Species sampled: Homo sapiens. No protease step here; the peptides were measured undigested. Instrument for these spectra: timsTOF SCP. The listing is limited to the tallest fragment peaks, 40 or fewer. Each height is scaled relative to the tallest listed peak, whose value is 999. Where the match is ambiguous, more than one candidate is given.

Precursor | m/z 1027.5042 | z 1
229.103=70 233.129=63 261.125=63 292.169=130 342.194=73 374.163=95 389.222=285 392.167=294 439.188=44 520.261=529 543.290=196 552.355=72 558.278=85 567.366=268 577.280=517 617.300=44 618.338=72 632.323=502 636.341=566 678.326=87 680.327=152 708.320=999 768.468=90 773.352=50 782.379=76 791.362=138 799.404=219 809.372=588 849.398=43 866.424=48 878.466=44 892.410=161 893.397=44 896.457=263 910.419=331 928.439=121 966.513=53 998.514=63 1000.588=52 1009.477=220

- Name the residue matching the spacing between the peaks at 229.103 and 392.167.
  The peaks are 163.064 apart, matching tyrosine (Y) with residue mass 163.063.

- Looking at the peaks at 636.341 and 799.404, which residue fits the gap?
  Taking the difference yields 163.063, in agreement with tyrosine (Y), residue mass 163.063.

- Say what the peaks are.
  636.341: y6
799.404: y7 +Y
896.457: y8 +P
229.103: b2 +MP
392.167: b3 +Y
520.261: b4 +K
577.280: b5 +G
708.320: b6 +M
809.372: b7 +T
910.419: b8 +T
782.379: y7-NH3
791.362: b7-H2O
892.410: b8-H2O
893.397: b8-NH3
680.327: a6
233.129: internal-PY-CO
261.125: internal-PY
292.169: internal-YK
389.222: internal-PYK
678.326: internal-PYKGMT

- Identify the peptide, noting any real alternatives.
  MPYKGMTTV, 99%

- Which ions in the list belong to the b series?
  b2, b3, b4, b5, b6, b7 and b8.

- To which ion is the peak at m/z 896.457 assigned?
  Peak m/z 896.457 -> y8: the last 8 residues (PYKGMTTV), charge 1+.

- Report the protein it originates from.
  Dihydropyrimidinase-related protein 3 (DPYSL3, Q14195), residues 78 to 86.